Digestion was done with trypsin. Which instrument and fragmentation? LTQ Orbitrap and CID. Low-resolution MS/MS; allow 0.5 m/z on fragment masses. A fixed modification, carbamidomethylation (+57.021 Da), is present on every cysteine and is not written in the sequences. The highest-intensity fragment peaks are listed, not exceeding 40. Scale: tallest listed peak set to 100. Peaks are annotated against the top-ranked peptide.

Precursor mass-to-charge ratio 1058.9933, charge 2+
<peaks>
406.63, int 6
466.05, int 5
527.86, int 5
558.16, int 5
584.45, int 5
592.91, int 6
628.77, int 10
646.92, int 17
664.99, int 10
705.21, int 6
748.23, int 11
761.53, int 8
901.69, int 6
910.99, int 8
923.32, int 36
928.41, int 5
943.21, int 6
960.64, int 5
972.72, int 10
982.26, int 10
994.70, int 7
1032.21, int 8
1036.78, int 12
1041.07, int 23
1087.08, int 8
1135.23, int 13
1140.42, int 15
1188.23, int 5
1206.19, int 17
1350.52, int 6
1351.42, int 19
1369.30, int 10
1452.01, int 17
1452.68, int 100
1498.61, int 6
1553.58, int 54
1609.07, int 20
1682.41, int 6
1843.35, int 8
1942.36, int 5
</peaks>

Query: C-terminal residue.
Arginine [R].

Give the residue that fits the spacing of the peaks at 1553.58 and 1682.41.
The residue mass of glutamate (E) is 129.04, which matches the gap of 128.83.

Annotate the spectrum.
748.23,y6
910.99,y7 +Y
982.26,y8 +A
1140.42,y10 +SA
1452.68,y13 +PTN
1553.58,y14 +T
1682.41,y15 +E
923.32,y16²⁺ +Y
972.72,y17²⁺ +V
664.99,b6
1135.23,b11
1206.19,b12 +A
1369.30,b13 +Y
1498.61,b14 +E
1843.35,b17 +ESE
1942.36,b18 +V
646.92,b6-H2O
1188.23,b12-H2O
1351.42,b13-H2O

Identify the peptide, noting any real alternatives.
ATVYETPTNSAAYEESEVR
Certainty: 99%
Alternatives: none